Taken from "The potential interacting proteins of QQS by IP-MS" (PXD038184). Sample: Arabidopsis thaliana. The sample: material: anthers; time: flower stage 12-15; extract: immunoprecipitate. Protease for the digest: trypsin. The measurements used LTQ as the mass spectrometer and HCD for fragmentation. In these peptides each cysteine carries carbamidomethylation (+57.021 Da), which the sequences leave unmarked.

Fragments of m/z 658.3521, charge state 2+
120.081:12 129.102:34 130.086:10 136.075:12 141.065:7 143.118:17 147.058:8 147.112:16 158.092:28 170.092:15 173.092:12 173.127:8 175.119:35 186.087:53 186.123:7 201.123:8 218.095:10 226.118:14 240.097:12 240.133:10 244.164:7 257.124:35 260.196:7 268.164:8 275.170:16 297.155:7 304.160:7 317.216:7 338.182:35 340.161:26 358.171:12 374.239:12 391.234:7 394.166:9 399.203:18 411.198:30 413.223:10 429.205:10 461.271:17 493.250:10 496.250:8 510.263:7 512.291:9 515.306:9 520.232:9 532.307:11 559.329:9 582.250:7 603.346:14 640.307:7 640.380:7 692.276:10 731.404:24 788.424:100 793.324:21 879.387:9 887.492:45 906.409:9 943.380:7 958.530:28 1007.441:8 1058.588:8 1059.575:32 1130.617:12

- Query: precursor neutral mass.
  The calculation (m/z − 1.00728) × 2 returns 1314.690 Da.

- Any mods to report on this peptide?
  No reportable modification.

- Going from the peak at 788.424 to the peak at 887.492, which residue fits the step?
  The distance between the peaks is 99.068, which fits the residue mass of valine (V), 99.068.

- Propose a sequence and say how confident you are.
  NAATAVGGAAASVGAK
Match probability: 99%
Competing matches: -

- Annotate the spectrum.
  129.102: y1-H2O; 130.086: y1-NH3; 147.112: y1; 158.092: a2; 173.092: AT internal; 186.087: b2; 201.123: y2-NH3; 240.097: b3-NH3; 257.124: b3; 275.170: y3; 340.161: b4-H2O; 358.171: b4; 374.239: y4; 411.198: b5-H2O; 429.205: b5; 461.271: y5; 510.263: b6-H2O; 532.307: y6; 603.346: y7; 731.404: y9; 788.424: y10; 887.492: y11; 958.530: y12; 1059.575: y13; 1130.617: y14

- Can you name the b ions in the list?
  b2, b3, b4 and b5.

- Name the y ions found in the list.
  y1, y3, y4, y5, y6, y7, y9, y10, y11, y12, y13 and y14.

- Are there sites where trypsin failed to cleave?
  The peptide contains none.